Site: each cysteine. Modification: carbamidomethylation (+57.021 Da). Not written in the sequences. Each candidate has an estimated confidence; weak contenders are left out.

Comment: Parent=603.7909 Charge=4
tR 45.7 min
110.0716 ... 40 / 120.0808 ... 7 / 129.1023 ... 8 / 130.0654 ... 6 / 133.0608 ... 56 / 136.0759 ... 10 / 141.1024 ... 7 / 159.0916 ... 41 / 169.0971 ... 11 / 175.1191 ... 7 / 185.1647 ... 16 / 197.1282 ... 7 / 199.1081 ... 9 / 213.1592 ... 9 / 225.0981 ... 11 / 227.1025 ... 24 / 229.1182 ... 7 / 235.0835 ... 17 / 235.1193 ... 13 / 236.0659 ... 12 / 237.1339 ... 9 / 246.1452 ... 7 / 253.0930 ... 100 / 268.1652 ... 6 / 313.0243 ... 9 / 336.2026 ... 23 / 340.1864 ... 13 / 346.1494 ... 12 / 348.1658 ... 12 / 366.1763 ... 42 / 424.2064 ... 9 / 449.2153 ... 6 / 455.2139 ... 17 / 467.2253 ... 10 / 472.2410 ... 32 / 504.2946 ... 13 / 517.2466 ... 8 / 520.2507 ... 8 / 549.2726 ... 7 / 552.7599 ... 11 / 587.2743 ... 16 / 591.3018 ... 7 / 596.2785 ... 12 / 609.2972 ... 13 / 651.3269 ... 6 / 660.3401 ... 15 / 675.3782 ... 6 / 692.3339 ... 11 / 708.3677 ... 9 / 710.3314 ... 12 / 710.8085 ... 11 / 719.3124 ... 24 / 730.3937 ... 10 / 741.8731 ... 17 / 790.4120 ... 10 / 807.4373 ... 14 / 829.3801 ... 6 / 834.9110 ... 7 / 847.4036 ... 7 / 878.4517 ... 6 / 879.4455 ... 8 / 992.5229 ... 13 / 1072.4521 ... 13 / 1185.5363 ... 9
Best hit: DHLTAATHWASMDPAVVHPELN - 0.99
Modifications: none; Calculated monoisotopic mass: 2411.1328 Da; Precursor mass error: +0.7 ppm; Intensity explained: 72%; Species: Homo sapiens; Neutral mass: 2411.134 Da
Annotation: y1 (133.0608), y2 (246.1452), y4 (472.2410), y6 (708.3677), y7 (807.4373), b2 (253.0930), b3 (366.1763), b4 (467.2253), b6 (609.2972), b8 (847.4036), b8²⁺ (424.2064), b9²⁺ (517.2466), b10²⁺ (552.7599), b11²⁺ (596.2785), b13²⁺ (719.3124), y2-NH3 (229.1182), y4-NH3 (455.2139), y7-NH3 (790.4120), b2-H2O (235.0835), b3-H2O (348.1658), b4-H2O (449.2153), b5-H2O (520.2507), b7-H2O (692.3339), b11-H2O²⁺ (587.2743), a2 (225.0981), int PA-CO (141.1024), int PA (169.0971), int PE-CO (199.1081), int PE (227.1025), int HP (235.1193), int VH (237.1339), int PAV (268.1652), int VVH (336.2026), int PEL (340.1864), int PAVVH (504.2946), imm(H) (110.0716), imm(W) (159.0916)

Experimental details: In terms of species, the sample is from Homo sapiens. Fragmentation type: HCD.